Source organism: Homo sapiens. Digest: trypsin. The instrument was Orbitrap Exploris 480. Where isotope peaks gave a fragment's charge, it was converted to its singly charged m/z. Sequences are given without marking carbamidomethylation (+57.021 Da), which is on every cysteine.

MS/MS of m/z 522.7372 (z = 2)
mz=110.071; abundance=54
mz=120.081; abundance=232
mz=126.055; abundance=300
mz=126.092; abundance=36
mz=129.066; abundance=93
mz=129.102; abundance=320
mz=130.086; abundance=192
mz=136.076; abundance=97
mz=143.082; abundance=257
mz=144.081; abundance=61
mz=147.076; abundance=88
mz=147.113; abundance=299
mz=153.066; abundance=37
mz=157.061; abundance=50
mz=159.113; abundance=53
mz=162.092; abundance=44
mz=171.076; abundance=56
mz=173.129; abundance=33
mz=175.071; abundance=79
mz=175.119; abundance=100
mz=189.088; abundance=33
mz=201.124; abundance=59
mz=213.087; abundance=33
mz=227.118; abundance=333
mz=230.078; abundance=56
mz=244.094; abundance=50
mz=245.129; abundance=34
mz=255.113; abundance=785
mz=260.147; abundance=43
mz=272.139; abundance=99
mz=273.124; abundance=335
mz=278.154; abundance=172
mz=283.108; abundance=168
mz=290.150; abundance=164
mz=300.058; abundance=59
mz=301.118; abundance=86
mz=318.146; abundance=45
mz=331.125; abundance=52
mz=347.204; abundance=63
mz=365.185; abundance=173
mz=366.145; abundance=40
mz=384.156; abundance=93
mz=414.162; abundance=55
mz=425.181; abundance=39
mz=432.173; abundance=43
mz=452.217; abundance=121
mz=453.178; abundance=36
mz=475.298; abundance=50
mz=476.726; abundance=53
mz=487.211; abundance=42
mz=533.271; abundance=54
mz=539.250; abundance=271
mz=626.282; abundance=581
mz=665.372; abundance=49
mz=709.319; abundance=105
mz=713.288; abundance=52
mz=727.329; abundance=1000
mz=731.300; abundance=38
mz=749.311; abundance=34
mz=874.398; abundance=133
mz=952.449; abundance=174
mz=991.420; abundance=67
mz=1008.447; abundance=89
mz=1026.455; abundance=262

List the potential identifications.
[Acetyl]-QFTSSSSMK (85%) / none of these (15%)

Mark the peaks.
| m/z | ion |
|---|---|
| 147.11 | y1 |
| 278.15 | y2 |
| 365.19 | y3 |
| 452.22 | y4 |
| 539.25 | y5 |
| 626.28 | y6 |
| 727.33 | y7 |
| 874.40 | y8 |
| 171.08 | b1 |
| 318.15 | b2 |
| 129.10 | y1-H2O |
| 130.09 | y1-NH3 |
| 709.32 | y7-H2O |
| 301.12 | b2-NH3 |
| 749.31 | b7-H2O |
| 143.08 | a1 |
| 290.15 | a2 |
| 147.08 | int. SS-CO |
| 157.06 | int. SS-H2O |
| 175.07 | int. SS |
| 189.09 | int. TS |
| 120.08 | immonium F |